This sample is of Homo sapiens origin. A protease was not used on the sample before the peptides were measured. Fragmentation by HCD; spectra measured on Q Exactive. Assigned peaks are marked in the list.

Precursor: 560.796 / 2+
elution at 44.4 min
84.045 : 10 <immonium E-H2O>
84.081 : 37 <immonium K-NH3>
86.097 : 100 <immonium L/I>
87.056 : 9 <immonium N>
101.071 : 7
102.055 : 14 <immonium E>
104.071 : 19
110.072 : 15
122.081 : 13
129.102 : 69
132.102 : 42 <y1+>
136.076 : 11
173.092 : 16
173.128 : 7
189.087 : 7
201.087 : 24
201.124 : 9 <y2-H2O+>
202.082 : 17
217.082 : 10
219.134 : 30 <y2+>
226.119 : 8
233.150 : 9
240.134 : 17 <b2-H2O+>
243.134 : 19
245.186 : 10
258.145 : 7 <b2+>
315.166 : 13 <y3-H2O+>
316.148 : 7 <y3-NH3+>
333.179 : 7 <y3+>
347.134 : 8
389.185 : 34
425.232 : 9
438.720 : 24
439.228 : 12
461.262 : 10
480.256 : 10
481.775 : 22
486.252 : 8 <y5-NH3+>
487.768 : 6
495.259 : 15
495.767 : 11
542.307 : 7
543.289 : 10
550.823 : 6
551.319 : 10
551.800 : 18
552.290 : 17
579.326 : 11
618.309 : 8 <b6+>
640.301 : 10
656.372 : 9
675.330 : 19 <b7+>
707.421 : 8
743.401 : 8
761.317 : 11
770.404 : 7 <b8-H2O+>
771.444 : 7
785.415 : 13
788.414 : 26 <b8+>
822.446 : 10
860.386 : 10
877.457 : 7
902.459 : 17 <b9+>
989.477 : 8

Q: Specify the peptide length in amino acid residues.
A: Residues: 11.

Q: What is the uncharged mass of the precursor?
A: The value is 1119.577 Da, the product of (m/z − 1.00728) and 2.

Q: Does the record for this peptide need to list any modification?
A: Modifications to report: none.

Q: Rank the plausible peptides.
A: KETSATGINSL [0.99]